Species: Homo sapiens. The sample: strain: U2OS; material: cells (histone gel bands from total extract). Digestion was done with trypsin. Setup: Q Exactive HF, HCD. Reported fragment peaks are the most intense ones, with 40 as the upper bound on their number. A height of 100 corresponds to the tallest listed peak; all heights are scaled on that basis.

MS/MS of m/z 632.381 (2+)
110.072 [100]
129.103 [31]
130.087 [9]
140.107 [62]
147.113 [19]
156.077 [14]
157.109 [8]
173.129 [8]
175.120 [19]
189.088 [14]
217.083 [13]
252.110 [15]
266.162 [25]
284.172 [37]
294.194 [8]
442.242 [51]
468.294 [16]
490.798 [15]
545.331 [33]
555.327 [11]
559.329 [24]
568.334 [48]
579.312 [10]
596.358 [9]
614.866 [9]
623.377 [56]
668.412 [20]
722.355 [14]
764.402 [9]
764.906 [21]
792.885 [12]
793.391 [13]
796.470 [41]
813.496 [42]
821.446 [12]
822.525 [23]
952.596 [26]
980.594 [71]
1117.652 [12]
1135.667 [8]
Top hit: RAVDLIQK[Propionyl]HK
Reliability: 0.90
PTMs: propionylation on K8
Elemental formula: C56H98N18O15
Share of listed intensity explained: 64%
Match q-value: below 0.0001
Protein: Flap endonuclease 1 (FEN1, P39748)
Observed mass: 1262.747 Da
Order not fixed by the main ion series: R1-D4
Labelled peaks: 110.07 is immonium H; 980.59 is b(8); 623.38 is precursor-H2O²⁺; 442.24 is b(4); 796.47 is b(7); 284.17 is y(2); 545.33 is y(9)-H2O²⁺; 129.10 is y(1)-H2O; 952.60 is a(8); 266.16 is y(2)-H2O; 559.33 is b(9)²⁺; 822.53 is y(6); 668.41 is b(6); 147.11 is y(1); 468.29 is y(3); 490.80 is b(8)²⁺; 1117.65 is b(9); 555.33 is b(5); 596.36 is y(4); 130.09 is y(1)-NH3